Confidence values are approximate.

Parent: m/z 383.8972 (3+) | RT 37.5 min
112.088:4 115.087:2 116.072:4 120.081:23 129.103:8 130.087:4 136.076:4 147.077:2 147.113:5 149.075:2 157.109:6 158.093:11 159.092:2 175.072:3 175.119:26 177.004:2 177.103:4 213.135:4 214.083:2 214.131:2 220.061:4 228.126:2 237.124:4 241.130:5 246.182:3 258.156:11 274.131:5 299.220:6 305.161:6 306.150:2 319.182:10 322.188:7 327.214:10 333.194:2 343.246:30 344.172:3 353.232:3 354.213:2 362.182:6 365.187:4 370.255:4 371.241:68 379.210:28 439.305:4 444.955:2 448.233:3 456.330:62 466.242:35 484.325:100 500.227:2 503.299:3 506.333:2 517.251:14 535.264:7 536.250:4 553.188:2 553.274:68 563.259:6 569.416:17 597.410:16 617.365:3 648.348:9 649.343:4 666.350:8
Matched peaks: 175.119 -> y1 +R | 322.188 -> y2 +F | 379.210 -> y3 +G | 466.242 -> y4 +S | 553.274 -> y5 +S | 258.156 -> b2 +RT | 371.241 -> b3 +L | 484.325 -> b4 +I | 597.410 -> b5 +L | 157.109 -> y1-H2O | 158.093 -> y1-NH3 | 305.161 -> y2-NH3 | 362.182 -> y3-NH3 | 448.233 -> y4-H2O | 535.264 -> y5-H2O | 536.250 -> y5-NH3 | 648.348 -> y6-H2O | 241.130 -> b2-NH3 | 353.232 -> b3-H2O | 354.213 -> b3-NH3 | 343.246 -> a3 | 456.330 -> a4 | 569.416 -> a5 | 147.077 -> internal-SS-CO | 175.072 -> internal-SS | 112.088 -> imm(R-NH3) | 120.081 -> imm(F)
Proposed peptide: RTLILSSGFR
Confidence: near certain, 99%
Other possibilities: none found
Formula: C51H88N16O14
Theoretical neutral mass: 1148.6666 Da
Mass error: +2.8 ppm
Intensity explained: 78%
Protein: DNA damage-inducible transcript 4-like protein (DDIT4L, Q96D03)
Location: 166-175
Taxon: Homo sapiens
Residues the ladder does not order: R1-T2

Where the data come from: Organism(s): Homo sapiens. Protease used: trypsin. Ion dissociation was performed by HCD.